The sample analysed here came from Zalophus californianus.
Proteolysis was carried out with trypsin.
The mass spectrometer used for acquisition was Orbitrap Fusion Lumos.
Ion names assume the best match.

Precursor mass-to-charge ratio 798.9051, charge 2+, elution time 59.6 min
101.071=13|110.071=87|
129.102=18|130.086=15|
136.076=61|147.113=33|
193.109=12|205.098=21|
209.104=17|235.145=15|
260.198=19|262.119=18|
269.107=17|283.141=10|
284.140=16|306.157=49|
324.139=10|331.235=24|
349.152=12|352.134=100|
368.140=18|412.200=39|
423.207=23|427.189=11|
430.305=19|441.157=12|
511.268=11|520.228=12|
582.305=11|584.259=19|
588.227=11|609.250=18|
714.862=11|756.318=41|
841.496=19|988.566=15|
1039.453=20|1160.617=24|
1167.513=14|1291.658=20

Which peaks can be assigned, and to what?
{"147.11": "y1", "260.20": "y2", "331.24": "y3", "430.31": "y4", "841.50": "y7", "988.57": "y8", "1160.62": "y10", "1291.66": "y11", "714.86": "y12++", "306.16": "b3", "609.25": "b6", "756.32": "b7", "427.19": "b8++", "1039.45": "b9", "520.23": "b9++", "1167.51": "b10", "584.26": "b10++", "129.10": "y1-H2O", "130.09": "y1-NH3", "209.10": "int. AH", "269.11": "int. HM", "284.14": "int. PW", "412.20": "int. PWQ", "441.16": "int. HMGD", "511.27": "int. PWQV", "582.31": "int. PWQVA", "101.07": "imm Q", "110.07": "imm H"}

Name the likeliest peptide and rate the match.
PAHMGDFPWQVAIK (confidence 99%)

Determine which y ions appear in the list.
y1, y2, y3, y4, y7, y8, y10, y11 and y12.

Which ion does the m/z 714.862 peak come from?
The peak at m/z 714.862 is assigned to y12++, which represents the last 12 residues (HMGDFPWQVAIK), charge 2+.

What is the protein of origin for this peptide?
Acrosin (CFI, A0A6J2DFX3), residues 398 to 411.